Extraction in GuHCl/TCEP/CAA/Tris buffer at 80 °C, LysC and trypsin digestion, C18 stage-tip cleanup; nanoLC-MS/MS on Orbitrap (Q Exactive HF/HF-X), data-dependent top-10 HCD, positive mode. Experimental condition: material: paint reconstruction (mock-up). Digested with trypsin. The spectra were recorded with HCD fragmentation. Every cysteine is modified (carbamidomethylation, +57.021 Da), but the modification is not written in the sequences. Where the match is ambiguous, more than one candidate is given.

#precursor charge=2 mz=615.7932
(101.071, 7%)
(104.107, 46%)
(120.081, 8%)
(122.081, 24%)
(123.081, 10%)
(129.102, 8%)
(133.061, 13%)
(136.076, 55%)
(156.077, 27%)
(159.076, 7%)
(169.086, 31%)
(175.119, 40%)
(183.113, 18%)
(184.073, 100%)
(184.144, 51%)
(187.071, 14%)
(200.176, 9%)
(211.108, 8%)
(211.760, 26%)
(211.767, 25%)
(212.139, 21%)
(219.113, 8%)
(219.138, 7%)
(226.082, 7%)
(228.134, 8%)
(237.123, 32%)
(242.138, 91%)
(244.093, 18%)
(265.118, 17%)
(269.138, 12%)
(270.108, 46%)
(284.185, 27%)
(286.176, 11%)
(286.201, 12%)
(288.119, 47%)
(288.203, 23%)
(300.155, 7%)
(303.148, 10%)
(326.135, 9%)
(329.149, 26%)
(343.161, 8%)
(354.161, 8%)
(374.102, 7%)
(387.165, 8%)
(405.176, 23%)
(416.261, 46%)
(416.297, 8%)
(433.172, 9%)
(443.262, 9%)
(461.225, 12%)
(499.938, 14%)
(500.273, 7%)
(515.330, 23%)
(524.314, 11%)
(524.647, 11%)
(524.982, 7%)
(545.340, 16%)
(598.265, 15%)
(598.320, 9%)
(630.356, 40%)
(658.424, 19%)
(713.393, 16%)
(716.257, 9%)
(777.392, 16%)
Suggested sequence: [Gln->pyro-Glu]-QVDQM[Oxidation]DVQLR 0.99
Monoisotopic mass: 1229.5710 Da | Backbone bonds with an ion: 8 of 9 | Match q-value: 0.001 | From protein: Apolipoprotein B (APOB, A0A8V0XV56) | Residues: 4117-4126 | Order taken from the database: Q1-V2
Annotation:
(101.071, 7%) = Q immonium
(104.107, 46%) = none
(120.081, 8%) = none
(122.081, 24%) = none
(123.081, 10%) = none
(129.102, 8%) = none
(133.061, 13%) = none
(136.076, 55%) = none
(156.077, 27%) = none
(159.076, 7%) = none
(169.086, 31%) = none
(175.119, 40%) = y1
(183.113, 18%) = a2
(184.073, 100%) = none
(184.144, 51%) = none
(187.071, 14%) = none
(200.176, 9%) = none
(211.108, 8%) = b2
(211.760, 26%) = none
(211.767, 25%) = none
(212.139, 21%) = none
(219.113, 8%) = none
(219.138, 7%) = none
(226.082, 7%) = none
(228.134, 8%) = none
(237.123, 32%) = none
(242.138, 91%) = none
(244.093, 18%) = none
(265.118, 17%) = none
(269.138, 12%) = none
(270.108, 46%) = none
(284.185, 27%) = none
(286.176, 11%) = none
(286.201, 12%) = none
(288.119, 47%) = none
(288.203, 23%) = y2
(300.155, 7%) = none
(303.148, 10%) = none
(326.135, 9%) = b3
(329.149, 26%) = none
(343.161, 8%) = none
(354.161, 8%) = none
(374.102, 7%) = none
(387.165, 8%) = none
(405.176, 23%) = none
(416.261, 46%) = y3
(416.297, 8%) = none
(433.172, 9%) = none
(443.262, 9%) = none
(461.225, 12%) = none
(499.938, 14%) = none
(500.273, 7%) = none
(515.330, 23%) = y4
(524.314, 11%) = none
(524.647, 11%) = none
(524.982, 7%) = none
(545.340, 16%) = none
(598.265, 15%) = none
(598.320, 9%) = none
(630.356, 40%) = y5
(658.424, 19%) = none
(713.393, 16%) = y6-CH4SO
(716.257, 9%) = b6
(777.392, 16%) = y6